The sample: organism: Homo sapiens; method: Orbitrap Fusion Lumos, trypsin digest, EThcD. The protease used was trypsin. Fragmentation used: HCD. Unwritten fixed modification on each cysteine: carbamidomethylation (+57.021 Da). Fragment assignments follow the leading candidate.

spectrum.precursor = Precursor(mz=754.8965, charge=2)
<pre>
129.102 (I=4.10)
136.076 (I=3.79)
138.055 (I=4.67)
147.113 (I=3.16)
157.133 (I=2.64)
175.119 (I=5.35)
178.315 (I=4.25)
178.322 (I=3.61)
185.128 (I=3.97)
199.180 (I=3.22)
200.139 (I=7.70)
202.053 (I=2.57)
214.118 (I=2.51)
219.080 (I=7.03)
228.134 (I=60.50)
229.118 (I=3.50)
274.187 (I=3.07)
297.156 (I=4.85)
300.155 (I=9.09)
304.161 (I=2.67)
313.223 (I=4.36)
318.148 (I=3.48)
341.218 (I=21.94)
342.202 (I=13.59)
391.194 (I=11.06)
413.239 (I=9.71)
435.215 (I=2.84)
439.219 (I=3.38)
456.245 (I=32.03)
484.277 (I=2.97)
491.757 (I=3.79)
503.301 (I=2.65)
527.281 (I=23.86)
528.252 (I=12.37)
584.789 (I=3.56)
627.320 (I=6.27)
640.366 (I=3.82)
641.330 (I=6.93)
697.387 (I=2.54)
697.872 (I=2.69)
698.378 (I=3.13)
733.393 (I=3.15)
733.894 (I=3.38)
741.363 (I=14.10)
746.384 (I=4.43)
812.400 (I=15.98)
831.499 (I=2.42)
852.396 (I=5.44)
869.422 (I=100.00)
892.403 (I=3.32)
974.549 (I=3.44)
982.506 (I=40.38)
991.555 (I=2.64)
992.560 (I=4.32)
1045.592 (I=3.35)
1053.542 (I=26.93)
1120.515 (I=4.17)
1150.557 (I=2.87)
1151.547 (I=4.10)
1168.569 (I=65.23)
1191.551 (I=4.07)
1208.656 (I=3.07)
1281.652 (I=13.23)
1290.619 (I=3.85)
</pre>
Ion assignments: 175.119 y1; 304.161 y2; 391.194 y3; 528.252 y4; 627.320 y5; 741.363 y6; 812.400 y7; 869.422 y8; 435.215 y8(2+); 982.506 y9; 491.757 y9(2+); 1053.542 y10; 1168.569 y11; 584.789 y11(2+); 1281.652 y12; 641.330 y12(2+); 697.872 y13(2+); 228.134 b2; 341.218 b3; 456.245 b4; 527.281 b5; 640.366 b6; 697.387 b7; 852.396 y8-NH3; 1150.557 y11-H2O; 1151.547 y11-NH3; 200.139 a2; 313.223 a3; 746.384 parent-NH3(2+); 157.133 AL-CO internal; 185.128 AL internal; 214.118 NV internal; 229.118 ID internal; 300.155 IDA internal; 342.202 LID internal; 413.239 LIDA internal; 698.378 y13(2+) iso1
Call: [Carbamyl]-ALIDALGANVHSER
Posterior probability: 85%
Other possibilities: something else - 15%
Modified residues: carbamylation on the N-terminus | Formula: C63H105N21O22 | Theoretical neutral mass: 1507.7743 Da | Mass error: +2.7 ppm | Matched intensity: 85% | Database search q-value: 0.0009 | Residues the ladder does not order: none